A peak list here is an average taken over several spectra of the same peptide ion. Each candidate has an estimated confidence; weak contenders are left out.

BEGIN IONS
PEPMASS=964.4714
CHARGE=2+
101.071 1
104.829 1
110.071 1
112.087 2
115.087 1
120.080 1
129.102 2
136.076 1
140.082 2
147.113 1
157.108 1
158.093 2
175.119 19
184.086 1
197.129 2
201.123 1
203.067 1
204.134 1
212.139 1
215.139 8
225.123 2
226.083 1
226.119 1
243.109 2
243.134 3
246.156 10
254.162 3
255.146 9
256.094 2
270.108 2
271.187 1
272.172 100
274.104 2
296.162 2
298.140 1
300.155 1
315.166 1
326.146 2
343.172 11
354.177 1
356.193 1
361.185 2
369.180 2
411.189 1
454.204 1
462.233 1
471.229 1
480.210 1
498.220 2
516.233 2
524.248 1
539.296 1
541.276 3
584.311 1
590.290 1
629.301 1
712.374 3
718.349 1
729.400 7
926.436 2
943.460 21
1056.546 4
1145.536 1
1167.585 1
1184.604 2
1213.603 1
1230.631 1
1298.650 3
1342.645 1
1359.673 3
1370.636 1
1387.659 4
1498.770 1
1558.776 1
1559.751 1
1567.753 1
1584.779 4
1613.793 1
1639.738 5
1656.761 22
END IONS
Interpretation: EIADSLN[+0.9840]QLPQQQTDAR (0.99)
Elemental formula: C79H130N24O32 | Theoretical neutral mass: 1926.9283 Da | Source protein: Miniconductance mechanosensitive channel MscM (mscM, P39285) | Residues: 133-149 | Stretches of unproven order: E1-I2, A3-S5, L6-N7, P10-Q11
Peak labels: 101.071: Q immonium | 112.087: R-NH3 immonium | 157.108: y1-H2O | 158.093: y1-NH3 | 175.119: y1 | 215.139: a2 | 225.123: b2-H2O | 243.134: b2 | 246.156: y2 | 256.094: ADS-H2O internal | 274.104: ADS internal | 296.162: b3-H2O | 300.155: IAD internal | 343.172: y3-H2O | 354.177: PQQ internal | 361.185: y3 | 411.189: b4-H2O | 462.233: y4 | 498.220: b5-H2O | 516.233: b5 | 590.290: y5 | 718.349: y6 | 926.436: y8-NH3 | 943.460: y8 | 1056.546: y9 | 1167.585: y10-NH3 | 1184.604: y10 | 1567.753: b14

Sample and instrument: The sample derives from Escherichia coli. Fragmented by HCD.